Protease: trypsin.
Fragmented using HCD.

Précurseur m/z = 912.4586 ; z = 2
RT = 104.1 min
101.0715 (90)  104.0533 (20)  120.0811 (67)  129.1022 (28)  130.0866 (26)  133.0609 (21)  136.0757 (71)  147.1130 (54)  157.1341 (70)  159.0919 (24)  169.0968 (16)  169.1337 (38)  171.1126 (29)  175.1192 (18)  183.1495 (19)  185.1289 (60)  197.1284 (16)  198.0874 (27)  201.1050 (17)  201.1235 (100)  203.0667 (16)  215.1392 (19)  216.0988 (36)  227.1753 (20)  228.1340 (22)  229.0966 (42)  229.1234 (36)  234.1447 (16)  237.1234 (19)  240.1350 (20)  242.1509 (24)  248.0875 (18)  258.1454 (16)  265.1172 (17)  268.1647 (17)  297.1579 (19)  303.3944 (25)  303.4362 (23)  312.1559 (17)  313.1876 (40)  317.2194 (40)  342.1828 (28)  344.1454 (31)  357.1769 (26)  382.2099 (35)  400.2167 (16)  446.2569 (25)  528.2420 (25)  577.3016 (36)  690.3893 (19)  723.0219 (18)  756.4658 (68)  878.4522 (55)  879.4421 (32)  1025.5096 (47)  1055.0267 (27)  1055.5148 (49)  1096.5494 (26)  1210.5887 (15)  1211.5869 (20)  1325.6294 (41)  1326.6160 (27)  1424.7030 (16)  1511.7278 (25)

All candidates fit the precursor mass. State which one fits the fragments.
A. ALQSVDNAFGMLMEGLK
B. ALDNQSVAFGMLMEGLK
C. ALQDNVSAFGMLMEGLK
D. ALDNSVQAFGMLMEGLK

A = ALQSVDNAFGMLMEGLK. The counts of b and y ions that match are 15 for A, 9 for B, 11 for C and 9 for D.

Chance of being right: 0.99
Peak identities: 147.1130 = y1; 317.2194 = y3; 446.2569 = y4; 577.3016 = y5; 690.3893 = y6; 878.4522 = y8; 1025.5096 = y9; 1096.5494 = y10; 1210.5887 = y11; 1325.6294 = y12; 1424.7030 = y13; 1511.7278 = y14; 185.1289 = b2; 313.1876 = b3; 400.2167 = b4; 129.1022 = y1-18; 130.0866 = y1-17; 382.2099 = b4-18; 157.1341 = a2; 101.0715 = immonium Q; 104.0533 = immonium M; 120.0811 = immonium F; 1211.5869 = y11 iso1